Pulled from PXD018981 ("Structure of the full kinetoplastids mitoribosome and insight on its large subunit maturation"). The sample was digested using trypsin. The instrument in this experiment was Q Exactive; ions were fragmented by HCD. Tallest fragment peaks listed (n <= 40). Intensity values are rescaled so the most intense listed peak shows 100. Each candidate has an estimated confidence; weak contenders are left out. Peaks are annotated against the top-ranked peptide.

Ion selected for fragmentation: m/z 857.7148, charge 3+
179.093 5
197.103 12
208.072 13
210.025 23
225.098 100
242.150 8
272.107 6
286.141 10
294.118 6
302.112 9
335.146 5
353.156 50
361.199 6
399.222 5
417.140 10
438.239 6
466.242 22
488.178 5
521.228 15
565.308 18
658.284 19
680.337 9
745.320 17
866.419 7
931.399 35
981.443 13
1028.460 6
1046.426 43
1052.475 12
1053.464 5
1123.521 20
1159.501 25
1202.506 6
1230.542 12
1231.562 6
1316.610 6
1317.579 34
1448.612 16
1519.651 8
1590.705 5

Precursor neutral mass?
Evaluating 3 × (m/z − 1.00728) gives 2570.123 Da.

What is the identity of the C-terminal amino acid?
R, that is, arginine.

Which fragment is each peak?
* 197.103 = a_2
* 225.098 = b_2
* 242.150 = internal QL
* 302.112 = internal DW
* 335.146 = b_3-H2O
* 353.156 = b_3
* 361.199 = y_2
* 417.140 = internal DWD
* 466.242 = b_4
* 488.178 = internal DWDA
* 521.228 = y_3
* 565.308 = b_5
* 658.284 = y_4
* 680.337 = b_6
* 745.320 = y_5
* 866.419 = b_7
* 931.399 = y_6
* 981.443 = b_8
* 1046.426 = y_7
* 1052.475 = b_9
* 1053.464 = y_17++
* 1123.521 = b_10
* 1159.501 = y_8
* 1230.542 = y_9
* 1317.579 = y_10
* 1448.612 = y_11
* 1519.651 = y_12
* 1590.705 = y_13

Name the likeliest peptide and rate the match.
SHQLVDWDAAMSAIDWSHC(cam)WR 0.99

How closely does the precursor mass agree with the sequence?
The computed m/z is 857.7146; the error is therefore +0.2 ppm.

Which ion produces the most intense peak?
m/z 225.098 is labelled b_2, which refers to the first 2 residues (SH), charge 1+.

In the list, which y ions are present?
y2, y3, y4, y5, y6, y7, y8, y9, y10, y11, y12, y13 and y17.